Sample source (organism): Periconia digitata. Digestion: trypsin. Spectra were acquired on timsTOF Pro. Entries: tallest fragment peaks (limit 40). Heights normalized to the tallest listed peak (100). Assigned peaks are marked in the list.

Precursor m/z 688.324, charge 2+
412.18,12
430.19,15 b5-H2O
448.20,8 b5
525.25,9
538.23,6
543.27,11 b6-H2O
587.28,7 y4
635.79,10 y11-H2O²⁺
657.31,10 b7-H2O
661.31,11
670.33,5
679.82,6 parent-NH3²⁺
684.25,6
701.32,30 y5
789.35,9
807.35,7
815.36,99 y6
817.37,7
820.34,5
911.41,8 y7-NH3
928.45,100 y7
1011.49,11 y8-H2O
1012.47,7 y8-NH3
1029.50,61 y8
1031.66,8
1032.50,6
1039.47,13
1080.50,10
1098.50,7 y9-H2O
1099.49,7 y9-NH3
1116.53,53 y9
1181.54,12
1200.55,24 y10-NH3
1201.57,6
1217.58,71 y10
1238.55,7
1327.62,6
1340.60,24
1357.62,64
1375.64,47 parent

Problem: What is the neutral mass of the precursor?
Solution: Mass (neutral) 1374.633 Da, computed as (m/z − 1.00728) × 2.

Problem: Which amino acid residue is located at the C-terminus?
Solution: That is lysine (K).

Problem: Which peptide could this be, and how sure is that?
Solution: SATSTLNNNYYK (almost certain)

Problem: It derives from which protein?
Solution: Importin N-terminal domain-containing protein (PDIGIT_LOCUS5063, A0A9W4XKM9), residues 23 to 34.

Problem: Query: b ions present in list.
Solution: b5.

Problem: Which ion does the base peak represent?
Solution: Peak m/z 928.45 -> y7: the last 7 residues (LNNNYYK), charge 1+.

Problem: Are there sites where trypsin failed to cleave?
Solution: No, none.